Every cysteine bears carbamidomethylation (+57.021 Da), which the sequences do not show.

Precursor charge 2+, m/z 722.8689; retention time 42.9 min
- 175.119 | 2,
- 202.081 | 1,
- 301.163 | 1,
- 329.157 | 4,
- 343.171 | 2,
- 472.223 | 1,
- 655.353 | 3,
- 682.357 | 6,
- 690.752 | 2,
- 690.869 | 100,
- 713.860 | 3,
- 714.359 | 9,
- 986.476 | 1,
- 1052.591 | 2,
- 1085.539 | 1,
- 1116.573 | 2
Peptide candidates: {"RGDM[Oxidation]NSPVLVGGAR": "fairly confident"}
Mods: oxidation on M4
Molecular formula: C58H101N21O20S
Calculated monoisotopic mass: 1443.7252 Da
Precursor mass error: -1.4 ppm
Matched intensity: 89%
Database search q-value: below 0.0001
Observed mass: 1443.723 Da
Labelled peaks: y1 (175.119) | y11 (1116.573) | b3 (329.157) | b9 (986.476) | b10 (1085.539) | y4-NH3 (343.171) | a3 (301.163) | precursor-CH4SO^2 (690.869) | precursor-H2O^2 (713.860) | precursor-NH3^2 (714.359)

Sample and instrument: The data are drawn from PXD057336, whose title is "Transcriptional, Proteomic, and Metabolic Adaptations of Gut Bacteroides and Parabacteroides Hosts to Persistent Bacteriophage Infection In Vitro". Enzyme used for proteolysis: trypsin. Fragmentation by HCD; spectra measured on Orbitrap Exploris 480.